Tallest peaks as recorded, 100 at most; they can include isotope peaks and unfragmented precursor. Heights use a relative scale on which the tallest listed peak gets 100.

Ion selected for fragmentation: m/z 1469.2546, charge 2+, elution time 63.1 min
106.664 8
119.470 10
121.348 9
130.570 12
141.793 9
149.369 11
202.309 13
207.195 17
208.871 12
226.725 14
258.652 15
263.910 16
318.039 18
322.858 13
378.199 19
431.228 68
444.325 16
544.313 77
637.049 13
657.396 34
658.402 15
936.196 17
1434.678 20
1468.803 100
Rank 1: [+26.0157]-IAYGLIIHPITGDIYVMDATNYVSSGK (40%)
Neutral mass: 2936.495 Da
What each peak is: 378.199 y(4) | 431.228 b(4) | 544.313 b(5) | 657.396 b(6) | 658.402 b(6)+i

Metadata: Species of origin: Prevotella intermedia ATCC 25611 = DSM 20706. Sample conditions: strain: ATCC 25611. The peptides come from proteins digested with trypsin. Acquisition instrument: Orbitrap Fusion Lumos.